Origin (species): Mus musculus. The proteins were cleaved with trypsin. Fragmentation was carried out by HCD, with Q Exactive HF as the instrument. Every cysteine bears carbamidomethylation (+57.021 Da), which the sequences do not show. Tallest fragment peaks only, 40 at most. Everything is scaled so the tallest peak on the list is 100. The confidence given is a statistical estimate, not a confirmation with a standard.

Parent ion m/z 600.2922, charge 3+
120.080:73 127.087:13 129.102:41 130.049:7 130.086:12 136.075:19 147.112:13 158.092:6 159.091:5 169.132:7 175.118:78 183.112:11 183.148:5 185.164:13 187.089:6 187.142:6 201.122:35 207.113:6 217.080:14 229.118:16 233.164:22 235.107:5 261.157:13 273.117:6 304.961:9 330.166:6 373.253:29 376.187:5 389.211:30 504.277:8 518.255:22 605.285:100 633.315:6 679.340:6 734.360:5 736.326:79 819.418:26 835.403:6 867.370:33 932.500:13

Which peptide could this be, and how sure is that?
{"VKDFLTDLMMSEVDR": "98%"}

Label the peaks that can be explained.
| m/z | ion |
|---|---|
| 175.118 | y1+ |
| 389.211 | y3+ |
| 518.255 | y4+ |
| 605.285 | y5+ |
| 736.326 | y6+ |
| 867.370 | y7+ |
| 819.418 | b7+ |
| 932.500 | b8+ |
| 158.092 | y1-NH3+ |
| 273.117 | y2-NH3+ |
| 201.122 | internal-DL-CO |
| 217.080 | internal-TD |
| 229.118 | internal-DL |
| 233.164 | internal-FL-CO |
| 261.157 | internal-FL |
| 330.166 | internal-LTD |
| 376.187 | internal-DFL |
| 504.277 | internal-KDFL |
| 120.080 | imm. F |